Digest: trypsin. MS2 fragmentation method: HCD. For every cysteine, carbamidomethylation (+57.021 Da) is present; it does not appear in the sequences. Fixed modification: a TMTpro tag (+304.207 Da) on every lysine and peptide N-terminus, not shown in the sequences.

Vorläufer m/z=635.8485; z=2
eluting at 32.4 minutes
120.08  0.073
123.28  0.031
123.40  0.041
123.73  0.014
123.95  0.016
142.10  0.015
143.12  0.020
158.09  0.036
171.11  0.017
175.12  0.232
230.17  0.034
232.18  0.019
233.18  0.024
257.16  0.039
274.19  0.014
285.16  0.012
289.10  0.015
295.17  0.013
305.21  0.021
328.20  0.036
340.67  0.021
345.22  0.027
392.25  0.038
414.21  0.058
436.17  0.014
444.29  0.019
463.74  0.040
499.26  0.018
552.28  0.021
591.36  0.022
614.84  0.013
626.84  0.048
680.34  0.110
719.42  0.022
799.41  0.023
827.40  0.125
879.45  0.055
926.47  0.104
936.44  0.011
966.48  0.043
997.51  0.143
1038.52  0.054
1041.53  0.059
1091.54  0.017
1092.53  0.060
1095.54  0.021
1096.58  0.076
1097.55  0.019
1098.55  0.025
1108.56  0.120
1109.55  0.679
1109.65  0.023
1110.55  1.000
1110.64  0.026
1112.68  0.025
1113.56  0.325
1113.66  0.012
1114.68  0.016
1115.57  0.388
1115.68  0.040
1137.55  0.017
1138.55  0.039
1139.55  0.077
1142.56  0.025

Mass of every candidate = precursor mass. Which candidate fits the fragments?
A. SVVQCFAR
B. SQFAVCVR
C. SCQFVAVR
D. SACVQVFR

C, which is SCQFVAVR. Matched b and y ions: 4 for A, 6 for B, 14 for C and 4 for D.

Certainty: confident, 99%
Peak annotations:
ion	m/z
y1	175.12
y2	274.19
y3	345.22
y4	444.29
y5	591.36
y6	719.42
y7	879.45
b1	392.25
b2	552.28
b3	680.34
b4	827.40
b5	926.47
b6	997.51
b7	1096.58
y1-NH3	158.09
y2-NH3	257.16
y3-NH3	328.20
a4	799.41
precursor-H2O(2+)	626.84
int CQF	436.17
Imm-F	120.08
whole tag	305.21